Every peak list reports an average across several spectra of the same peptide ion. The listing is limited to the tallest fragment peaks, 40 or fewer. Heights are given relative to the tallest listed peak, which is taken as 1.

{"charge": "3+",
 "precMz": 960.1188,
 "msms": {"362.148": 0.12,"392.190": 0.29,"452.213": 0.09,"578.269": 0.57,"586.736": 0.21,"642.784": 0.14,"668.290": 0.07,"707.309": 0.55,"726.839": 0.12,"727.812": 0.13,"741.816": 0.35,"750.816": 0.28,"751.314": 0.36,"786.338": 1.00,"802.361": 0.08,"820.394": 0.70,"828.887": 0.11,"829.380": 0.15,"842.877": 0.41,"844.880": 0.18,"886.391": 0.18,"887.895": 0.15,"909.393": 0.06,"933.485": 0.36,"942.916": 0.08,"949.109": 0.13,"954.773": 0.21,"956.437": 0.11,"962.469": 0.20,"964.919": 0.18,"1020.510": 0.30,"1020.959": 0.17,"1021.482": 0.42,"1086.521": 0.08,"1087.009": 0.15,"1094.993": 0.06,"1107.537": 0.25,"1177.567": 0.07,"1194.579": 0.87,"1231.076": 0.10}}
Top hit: MMVSSPHSENALSEAISSSLLEWNMK [90%]
Elemental formula: C122H196N32O42S3
Intensity explained: 73%
Ion assignments:
362.15 → b3
392.19 → y3
578.27 → y4
642.78 → b12²⁺
707.31 → y5
741.82 → b14-H2O²⁺
750.82 → b14²⁺
751.31 → b14²⁺+i
786.34 → b15²⁺
820.39 → y6
842.88 → b16²⁺
886.39 → b17²⁺
933.49 → y7
964.92 → b19-NH3²⁺
1020.51 → y8
1020.96 → b20-H2O²⁺
1086.52 → b21²⁺
1087.01 → b21²⁺+i
1107.54 → y9
1194.58 → y10

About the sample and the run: The analysed material came from Zea mays. Ion dissociation was performed by CID.